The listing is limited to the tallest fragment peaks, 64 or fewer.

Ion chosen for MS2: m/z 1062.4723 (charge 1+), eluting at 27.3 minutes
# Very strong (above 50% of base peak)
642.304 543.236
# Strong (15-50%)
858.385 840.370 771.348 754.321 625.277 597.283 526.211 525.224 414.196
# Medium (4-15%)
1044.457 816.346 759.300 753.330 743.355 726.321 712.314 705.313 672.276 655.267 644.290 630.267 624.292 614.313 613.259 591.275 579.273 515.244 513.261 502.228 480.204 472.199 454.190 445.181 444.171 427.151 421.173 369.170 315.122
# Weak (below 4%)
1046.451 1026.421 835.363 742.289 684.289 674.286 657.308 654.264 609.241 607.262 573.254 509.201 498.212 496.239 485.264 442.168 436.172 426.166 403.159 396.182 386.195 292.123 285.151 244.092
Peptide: EVENAVESW
Match confidence: almost certain
Also possible: -
Modified residues: none | Calculated monoisotopic mass: 1061.4666 Da | Precursor error: -1.4 ppm | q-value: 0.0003 | Protein match: F-actin-capping protein subunit alpha-2 (CAPZA2, P47755) | Taxon: Homo sapiens
Fragment matches: b5 at 543.236; b6 at 642.304; b7 at 771.348; b5-NH3 at 526.211; b7-NH3 at 754.321; b5-H2O at 525.224; b8 at 858.385; b6-NH3 at 625.277; internal VENA at 414.196; b8-H2O at 840.370; a5 at 515.244; a6 at 614.313; b6-H2O at 624.292; b4 at 472.199; parent-H2O at 1044.457; b4-H2O at 454.190; internal ENA at 315.122; a7 at 743.355; y6 at 705.313; y4-H2O at 502.228; y7-H2O at 816.346; b7-H2O at 753.330; y3 at 421.173; y5 at 591.275; y2 at 292.123; y3-H2O at 403.159; y5-H2O at 573.254; internal EN at 244.092; internal NAV at 285.151

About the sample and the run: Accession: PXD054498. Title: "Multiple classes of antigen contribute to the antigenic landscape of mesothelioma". The sample was obtained from Homo sapiens. Sample details: material: pleural effusion cells; clinical group: epithelioid malignant pleural mesothelioma; extract: HLA class I peptides (W6/32 immunoprecipitation). Enzyme field: none; sample not digested. The instrument was Bruker Daltonics timsTOF series.